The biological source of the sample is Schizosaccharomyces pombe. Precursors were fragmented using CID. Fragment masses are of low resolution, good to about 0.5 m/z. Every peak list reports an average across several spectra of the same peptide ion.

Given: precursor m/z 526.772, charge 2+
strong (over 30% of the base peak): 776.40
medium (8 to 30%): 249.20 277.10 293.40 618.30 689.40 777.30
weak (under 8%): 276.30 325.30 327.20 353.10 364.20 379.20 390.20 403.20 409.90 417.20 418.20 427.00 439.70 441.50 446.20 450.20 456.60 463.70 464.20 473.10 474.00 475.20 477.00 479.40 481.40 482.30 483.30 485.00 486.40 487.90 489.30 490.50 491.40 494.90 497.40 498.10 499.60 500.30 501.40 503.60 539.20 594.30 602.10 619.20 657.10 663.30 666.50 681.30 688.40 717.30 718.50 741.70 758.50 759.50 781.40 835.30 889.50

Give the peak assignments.
276.30 -> y2 +TR; 390.20 -> y3 +N; 618.30 -> y5 +VE; 689.40 -> y6 +A; 776.40 -> y7 +S; 889.50 -> y8 +I; 277.10 -> b2 +YI; 364.20 -> b3 +S; 663.30 -> b6 +AVE; 417.20 -> b4-18; 249.20 -> a2; 619.20 -> y5 M+1

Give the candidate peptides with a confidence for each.
1. YISAVENTR - confident, 99%

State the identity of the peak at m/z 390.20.
Ion y3 is the peak at m/z 390.20: the last 3 residues (NTR), charge 1+.

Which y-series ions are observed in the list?
y2, y3, y5, y6, y7 and y8.

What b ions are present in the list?
b2, b3 and b6.

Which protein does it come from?
Uncharacterized exonuclease C637.09 (SPAC637.09, O94443), residues 614 to 622.